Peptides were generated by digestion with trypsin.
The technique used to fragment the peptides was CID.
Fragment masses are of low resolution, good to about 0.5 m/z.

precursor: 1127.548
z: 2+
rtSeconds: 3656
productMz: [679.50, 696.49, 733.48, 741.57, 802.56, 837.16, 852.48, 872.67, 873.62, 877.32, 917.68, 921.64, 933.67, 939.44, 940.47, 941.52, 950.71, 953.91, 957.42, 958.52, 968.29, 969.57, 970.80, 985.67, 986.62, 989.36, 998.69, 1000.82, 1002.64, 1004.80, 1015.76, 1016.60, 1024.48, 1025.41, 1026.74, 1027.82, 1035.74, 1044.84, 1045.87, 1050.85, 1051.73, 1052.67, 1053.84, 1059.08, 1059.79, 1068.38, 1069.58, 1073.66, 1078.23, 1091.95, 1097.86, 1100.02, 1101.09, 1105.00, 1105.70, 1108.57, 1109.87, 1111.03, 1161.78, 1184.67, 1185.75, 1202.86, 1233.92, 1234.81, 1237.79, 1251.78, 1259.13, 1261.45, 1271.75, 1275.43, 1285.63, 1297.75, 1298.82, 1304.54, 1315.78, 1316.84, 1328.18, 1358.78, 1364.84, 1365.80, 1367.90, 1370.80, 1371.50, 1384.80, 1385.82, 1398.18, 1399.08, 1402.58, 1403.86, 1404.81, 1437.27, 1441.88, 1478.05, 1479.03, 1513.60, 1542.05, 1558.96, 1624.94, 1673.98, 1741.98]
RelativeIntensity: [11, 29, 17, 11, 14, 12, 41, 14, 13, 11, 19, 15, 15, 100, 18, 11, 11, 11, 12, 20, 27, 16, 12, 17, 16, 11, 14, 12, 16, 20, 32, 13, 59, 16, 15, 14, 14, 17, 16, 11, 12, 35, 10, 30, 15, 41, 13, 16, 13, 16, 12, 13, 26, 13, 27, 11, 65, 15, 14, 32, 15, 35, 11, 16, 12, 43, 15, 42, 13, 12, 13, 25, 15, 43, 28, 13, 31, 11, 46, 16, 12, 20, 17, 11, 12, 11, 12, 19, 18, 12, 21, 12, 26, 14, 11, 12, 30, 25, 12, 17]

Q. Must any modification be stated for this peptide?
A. No modification to report.

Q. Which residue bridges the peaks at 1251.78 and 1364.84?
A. The gap comes to 113.06. The residue that fits is leucine or isoleucine (L/I), residue mass 113.08.

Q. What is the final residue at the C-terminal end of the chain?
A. It is threonine (T).

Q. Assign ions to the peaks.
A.
m/z 939.44: y_9
m/z 1364.84: y_13
m/z 1251.78: y_12
m/z 852.48: y_8
m/z 1068.38: b_20(2+) or y_20-H2O(2+)
m/z 1052.67: y_10
m/z 1202.86: b_11
m/z 1184.67: b_11-H2O
m/z 1558.96: b_15
m/z 696.49: y_6
m/z 1315.78: b_12
m/z 1478.05: y_14
m/z 1297.75: b_12-H2O
m/z 1624.94: y_15
m/z 940.47: y_9 M+1
m/z 985.67: b_9-H2O
m/z 1365.80: y_13 M+1
m/z 872.67: b_8-H2O
m/z 1479.03: y_14 M+1
m/z 1316.84: b_12 M+1
m/z 1385.82: b_13-NH3
m/z 1673.98: b_16
m/z 1441.88: b_14-H2O
m/z 1384.80: b_13-H2O
m/z 1053.84: y_10 M+1

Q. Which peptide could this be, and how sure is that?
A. TVEDNAFLLQAISGVDKMDST
Chance of being right: 0.99

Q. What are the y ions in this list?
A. y6, y8, y9, y10, y12, y13, y14 and y15.

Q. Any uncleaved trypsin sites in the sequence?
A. 1: after K17.